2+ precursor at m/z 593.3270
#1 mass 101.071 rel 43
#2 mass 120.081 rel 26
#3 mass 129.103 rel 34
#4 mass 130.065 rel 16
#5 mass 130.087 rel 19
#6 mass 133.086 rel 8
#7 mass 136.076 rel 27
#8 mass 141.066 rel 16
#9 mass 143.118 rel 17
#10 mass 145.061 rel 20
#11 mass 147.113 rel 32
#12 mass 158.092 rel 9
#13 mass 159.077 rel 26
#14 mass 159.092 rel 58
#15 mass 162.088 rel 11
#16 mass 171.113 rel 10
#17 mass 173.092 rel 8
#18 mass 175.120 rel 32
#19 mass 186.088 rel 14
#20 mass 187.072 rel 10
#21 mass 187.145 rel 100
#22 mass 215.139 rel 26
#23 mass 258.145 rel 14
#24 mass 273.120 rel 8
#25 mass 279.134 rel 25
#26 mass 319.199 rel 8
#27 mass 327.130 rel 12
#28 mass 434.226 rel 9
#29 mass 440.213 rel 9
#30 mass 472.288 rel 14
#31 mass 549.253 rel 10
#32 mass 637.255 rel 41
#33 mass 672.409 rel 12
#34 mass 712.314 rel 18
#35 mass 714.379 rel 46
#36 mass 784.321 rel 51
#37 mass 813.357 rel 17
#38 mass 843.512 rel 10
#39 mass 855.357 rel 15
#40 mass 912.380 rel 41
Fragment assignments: imm(Q) = 101.071; y1-18 = 129.103; y1-17 = 130.087; y1 = 147.113; a2 = 187.145; b2 = 215.139; y2-17 = 258.145; int PDN = 327.130; int PDNI = 440.213; y6 = 714.379
Plausible peptides: {"TITGVPDNIQK": "90%"}
Mods: none | Calculated monoisotopic mass: 1184.6401 Da | Matched intensity: 36% | Cleavages seen: 3 of 10 | Source protein: Isoform 2 of NHS-like protein 1 (NHSL1, Q5SYE7-2) | Residues: 209-219 | Stretches of unproven order: T1-I2, T3-V5, P6-Q10

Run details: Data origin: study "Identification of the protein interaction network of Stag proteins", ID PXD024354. The sample was obtained from Homo sapiens. The study maps chromatin-bound STAG1 (SA1) interaction partners in HCT116 cells with and without acute auxin-induced RAD21 (cohesin) degradation. SA1 immunoprecipitations from untreated, auxin-treated, control siRNA and SA1 siRNA cells, plus IgG mock pulldowns, were compared by label-free quantification in three biological replicates. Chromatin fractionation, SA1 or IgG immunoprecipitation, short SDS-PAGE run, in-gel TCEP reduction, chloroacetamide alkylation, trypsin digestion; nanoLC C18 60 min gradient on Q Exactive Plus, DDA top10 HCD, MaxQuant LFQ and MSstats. Experimental condition: strain: HCT116 RAD21-mAID-mClover OsTIR1; material: chromatin-bound protein immunoprecipitate. Proteins were digested with trypsin. The peak lists were processed by MaxQuant, which moves fragments of known charge to their 1+ m/z.